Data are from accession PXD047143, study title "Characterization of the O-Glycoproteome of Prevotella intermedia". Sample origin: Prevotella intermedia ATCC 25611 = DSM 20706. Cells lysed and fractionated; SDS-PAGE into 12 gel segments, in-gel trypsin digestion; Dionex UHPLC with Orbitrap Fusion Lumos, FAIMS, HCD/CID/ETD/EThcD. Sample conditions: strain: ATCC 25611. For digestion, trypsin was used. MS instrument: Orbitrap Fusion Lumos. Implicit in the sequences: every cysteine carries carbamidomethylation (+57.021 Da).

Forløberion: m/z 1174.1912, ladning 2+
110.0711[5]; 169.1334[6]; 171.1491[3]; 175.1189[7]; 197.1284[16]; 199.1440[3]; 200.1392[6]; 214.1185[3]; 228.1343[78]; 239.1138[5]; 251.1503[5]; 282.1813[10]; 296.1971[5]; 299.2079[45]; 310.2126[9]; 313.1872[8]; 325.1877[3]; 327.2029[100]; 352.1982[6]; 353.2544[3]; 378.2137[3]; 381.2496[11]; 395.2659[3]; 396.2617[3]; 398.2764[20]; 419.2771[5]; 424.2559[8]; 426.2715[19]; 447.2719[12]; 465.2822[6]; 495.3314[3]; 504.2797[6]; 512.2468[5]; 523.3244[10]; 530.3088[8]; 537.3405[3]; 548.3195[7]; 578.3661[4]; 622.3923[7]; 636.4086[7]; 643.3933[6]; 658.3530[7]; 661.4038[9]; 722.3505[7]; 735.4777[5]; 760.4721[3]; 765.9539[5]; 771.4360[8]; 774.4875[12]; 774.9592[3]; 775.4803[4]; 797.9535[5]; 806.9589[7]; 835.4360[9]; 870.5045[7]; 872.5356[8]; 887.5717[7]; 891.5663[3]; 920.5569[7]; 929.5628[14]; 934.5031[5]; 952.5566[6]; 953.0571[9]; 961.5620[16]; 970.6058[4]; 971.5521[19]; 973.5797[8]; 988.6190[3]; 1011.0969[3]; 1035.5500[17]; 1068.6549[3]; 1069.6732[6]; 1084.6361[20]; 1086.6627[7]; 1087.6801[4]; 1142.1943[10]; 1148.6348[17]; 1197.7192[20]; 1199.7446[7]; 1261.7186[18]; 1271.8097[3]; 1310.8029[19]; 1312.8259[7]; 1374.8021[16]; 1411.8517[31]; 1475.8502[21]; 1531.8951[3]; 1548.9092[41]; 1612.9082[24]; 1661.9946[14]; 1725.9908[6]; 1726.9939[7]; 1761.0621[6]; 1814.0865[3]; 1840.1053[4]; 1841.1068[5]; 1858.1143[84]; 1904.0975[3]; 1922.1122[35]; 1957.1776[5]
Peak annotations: 110.07: immonium H, 169.13: int. VP-28, 171.15: int. VV-28, 175.12: y1, 197.13: int. VP, 199.14: int. VV, 200.14: a3, 228.13: b3, 239.11: int. HT, 251.15: int. IH, 296.20: int. VVP, 299.21: a4, 310.21: int. PVI, 327.20: b4, 352.20: int. IHT, 395.27: int. VVPV, 398.28: a5, 426.27: b5, 447.27: int. PVIH, 465.28: int. IHTL, 495.33: a6, 504.28: y4, 523.32: b6, 548.32: int. PVIHT, 622.39: b7, 658.35: y6-64, 661.40: int. PVIHTL, 722.35: y6, 735.48: b8, 771.44: y7-64, 774.96: y14-64(2+), 797.95: y14-18(2+), 806.96: y14(2+), 835.44: y7, 870.50: y8-64, 872.54: b9, 929.56: y17-64(2+), 934.50: y8, 952.56: y17-18(2+), 953.06: y17-18(2+) 13C, 961.56: y17(2+), 971.55: y9-64, 973.58: b10, 1011.10: y18(2+), 1035.55: y9, 1068.65: b11-18, 1084.64: y10-64, 1086.66: b11, 1142.19: parent-64(2+), 1148.63: y10, 1197.72: y11-64, 1199.74: b12, 1261.72: y11, 1310.80: y12-64, 1312.83: b13, 1374.80: y12, 1411.85: y13-64, 1475.85: y13, 1548.91: y14-64, 1612.91: y14, 1661.99: y15-64, 1725.99: y15, 1726.99: y15 13C, 1761.06: y16-64, 1858.11: y17-64, 1904.10: y17-18, 1922.11: y17, 1957.18: y18-64
Assignment: GGIVVPVIHTLLLTVLAM(+15.99)SIER, probability 0.99
Calculated monoisotopic mass: 2346.3709 Da | Matched intensity: 85% | Cleavages seen: 16 of 21 | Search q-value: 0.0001 | Order not fixed by the main ion series: G1-I3, A17-M18, S19-E21